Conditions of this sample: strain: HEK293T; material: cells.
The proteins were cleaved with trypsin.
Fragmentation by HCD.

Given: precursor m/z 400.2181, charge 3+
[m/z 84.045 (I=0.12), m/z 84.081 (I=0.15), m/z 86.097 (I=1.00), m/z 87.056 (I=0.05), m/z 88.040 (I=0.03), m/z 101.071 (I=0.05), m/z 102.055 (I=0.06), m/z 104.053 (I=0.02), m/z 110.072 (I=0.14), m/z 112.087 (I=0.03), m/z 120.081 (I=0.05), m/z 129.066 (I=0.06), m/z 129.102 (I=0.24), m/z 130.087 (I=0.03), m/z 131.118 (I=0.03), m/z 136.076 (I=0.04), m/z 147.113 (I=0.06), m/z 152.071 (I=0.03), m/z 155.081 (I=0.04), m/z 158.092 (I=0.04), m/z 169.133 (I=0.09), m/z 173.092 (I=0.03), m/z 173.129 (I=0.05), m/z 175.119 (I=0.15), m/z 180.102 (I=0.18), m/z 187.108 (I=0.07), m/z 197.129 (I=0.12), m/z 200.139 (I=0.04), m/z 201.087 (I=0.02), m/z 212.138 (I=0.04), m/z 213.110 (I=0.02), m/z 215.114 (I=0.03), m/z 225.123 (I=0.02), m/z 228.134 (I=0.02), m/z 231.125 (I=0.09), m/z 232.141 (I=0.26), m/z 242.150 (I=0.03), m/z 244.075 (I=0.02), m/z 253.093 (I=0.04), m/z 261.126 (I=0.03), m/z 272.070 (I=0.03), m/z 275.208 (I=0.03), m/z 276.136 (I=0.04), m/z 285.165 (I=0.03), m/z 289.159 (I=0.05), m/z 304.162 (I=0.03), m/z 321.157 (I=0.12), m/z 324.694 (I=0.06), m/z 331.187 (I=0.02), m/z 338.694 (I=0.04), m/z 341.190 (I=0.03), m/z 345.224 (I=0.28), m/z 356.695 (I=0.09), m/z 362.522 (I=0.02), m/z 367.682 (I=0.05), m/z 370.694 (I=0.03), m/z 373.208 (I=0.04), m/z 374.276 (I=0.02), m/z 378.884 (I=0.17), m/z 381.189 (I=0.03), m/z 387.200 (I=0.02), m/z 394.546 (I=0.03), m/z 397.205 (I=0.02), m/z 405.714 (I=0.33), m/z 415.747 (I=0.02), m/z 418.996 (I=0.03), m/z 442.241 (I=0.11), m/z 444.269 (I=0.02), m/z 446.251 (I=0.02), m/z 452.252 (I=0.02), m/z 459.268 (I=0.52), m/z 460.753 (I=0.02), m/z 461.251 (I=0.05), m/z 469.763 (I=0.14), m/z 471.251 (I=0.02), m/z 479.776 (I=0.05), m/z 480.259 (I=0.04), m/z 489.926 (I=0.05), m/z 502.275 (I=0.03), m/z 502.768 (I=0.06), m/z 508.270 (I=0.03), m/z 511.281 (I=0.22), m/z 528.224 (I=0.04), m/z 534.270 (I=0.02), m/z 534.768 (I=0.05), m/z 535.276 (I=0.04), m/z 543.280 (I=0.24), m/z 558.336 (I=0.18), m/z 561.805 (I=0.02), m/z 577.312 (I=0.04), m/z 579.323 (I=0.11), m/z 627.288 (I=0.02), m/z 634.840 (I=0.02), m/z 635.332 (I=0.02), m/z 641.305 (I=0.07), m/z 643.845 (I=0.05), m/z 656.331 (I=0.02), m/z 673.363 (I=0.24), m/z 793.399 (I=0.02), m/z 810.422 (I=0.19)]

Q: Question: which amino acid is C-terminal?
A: Arginine, symbol R.

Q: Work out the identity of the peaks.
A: 86.097 imm(L/I), 459.268 y4, 405.714 y7^2+, 345.224 y3, 232.141 y2, 543.280 y9^2+, 673.363 y6, 511.281 y9-64^2+, 810.422 y7, 558.336 y5, 378.884 precursor-64^3+, 84.081 imm(K-17), 175.119 y1, 469.763 y8^2+, 110.072 imm(H), 321.157 b5^2+, 197.129 b2-64, 442.241 y4-17, 641.305 b5, 534.768 y9-17^2+, 87.056 imm(N), 461.251 y8-17^2+, 577.312 b5-64, 200.139 internal-NL-28, 253.093 internal-HD, 480.259 internal-KHDV, 276.136 internal-M(ox)K, 528.224 internal-M(ox)KHD, 158.092 y1-17, 215.114 y2-17, 370.694 b6^2+, 381.189 internal-KHD, 261.126 b2, 88.040 imm(D), 508.270 b4-18, 112.087 imm(R-17), 534.270 y9-18^2+, 104.053 imm(M), 228.134 internal-NL, 397.205 y7-17^2+, 460.753 y8-18^2+, 362.522 y9^3+, 793.399 y7-17, 656.331 y6-17

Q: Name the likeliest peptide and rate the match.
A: LM(ox)KHDVNLGR
Confidence: 0.99